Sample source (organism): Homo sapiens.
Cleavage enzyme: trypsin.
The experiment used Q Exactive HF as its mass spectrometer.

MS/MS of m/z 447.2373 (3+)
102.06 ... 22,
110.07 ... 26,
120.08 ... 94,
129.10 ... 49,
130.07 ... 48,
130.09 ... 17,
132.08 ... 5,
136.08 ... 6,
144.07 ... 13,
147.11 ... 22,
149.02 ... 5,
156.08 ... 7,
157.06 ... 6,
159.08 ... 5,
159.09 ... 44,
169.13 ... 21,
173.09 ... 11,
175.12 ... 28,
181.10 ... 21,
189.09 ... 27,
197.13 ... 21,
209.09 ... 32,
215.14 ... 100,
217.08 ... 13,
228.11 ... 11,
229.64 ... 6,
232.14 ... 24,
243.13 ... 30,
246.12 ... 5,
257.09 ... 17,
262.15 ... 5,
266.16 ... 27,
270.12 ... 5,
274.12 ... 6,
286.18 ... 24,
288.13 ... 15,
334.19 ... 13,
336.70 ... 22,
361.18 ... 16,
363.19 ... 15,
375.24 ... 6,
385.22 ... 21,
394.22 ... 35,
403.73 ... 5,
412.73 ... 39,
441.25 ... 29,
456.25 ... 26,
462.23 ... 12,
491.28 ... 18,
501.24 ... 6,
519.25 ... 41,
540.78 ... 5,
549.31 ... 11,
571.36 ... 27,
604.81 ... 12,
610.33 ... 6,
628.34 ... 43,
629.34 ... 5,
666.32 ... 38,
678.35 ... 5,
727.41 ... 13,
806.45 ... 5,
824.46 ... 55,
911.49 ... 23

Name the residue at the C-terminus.
K = lysine.

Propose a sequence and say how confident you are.
LEWSPVHKSEK
Confidence in the match: high, 99%

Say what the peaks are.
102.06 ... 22 imm. E,
110.07 ... 26 imm. H,
120.08 ... 94 unassigned,
129.10 ... 49 y1-18,
130.07 ... 48 unassigned,
130.09 ... 17 y1-17,
132.08 ... 5 unassigned,
136.08 ... 6 unassigned,
144.07 ... 13 unassigned,
147.11 ... 22 y1,
149.02 ... 5 unassigned,
156.08 ... 7 unassigned,
157.06 ... 6 unassigned,
159.08 ... 5 unassigned,
159.09 ... 44 imm. W,
169.13 ... 21 unassigned,
173.09 ... 11 y3-18^2,
175.12 ... 28 unassigned,
181.10 ... 21 unassigned,
189.09 ... 27 unassigned,
197.13 ... 21 unassigned,
209.09 ... 32 unassigned,
215.14 ... 100 a2,
217.08 ... 13 unassigned,
228.11 ... 11 unassigned,
229.64 ... 6 unassigned,
232.14 ... 24 unassigned,
243.13 ... 30 b2,
246.12 ... 5 unassigned,
257.09 ... 17 unassigned,
262.15 ... 5 unassigned,
266.16 ... 27 unassigned,
270.12 ... 5 unassigned,
274.12 ... 6 unassigned,
286.18 ... 24 unassigned,
288.13 ... 15 unassigned,
334.19 ... 13 internal-PVH,
336.70 ... 22 unassigned,
361.18 ... 16 unassigned,
363.19 ... 15 y3,
375.24 ... 6 unassigned,
385.22 ... 21 unassigned,
394.22 ... 35 unassigned,
403.73 ... 5 y7-18^2,
412.73 ... 39 y7^2,
441.25 ... 29 unassigned,
456.25 ... 26 y8^2,
462.23 ... 12 unassigned,
491.28 ... 18 y4,
501.24 ... 6 unassigned,
519.25 ... 41 unassigned,
540.78 ... 5 y9-17^2,
549.31 ... 11 unassigned,
571.36 ... 27 unassigned,
604.81 ... 12 y10-18^2,
610.33 ... 6 y5-18,
628.34 ... 43 y5,
629.34 ... 5 unassigned,
666.32 ... 38 unassigned,
678.35 ... 5 unassigned,
727.41 ... 13 y6,
806.45 ... 5 y7-18,
824.46 ... 55 y7,
911.49 ... 23 y8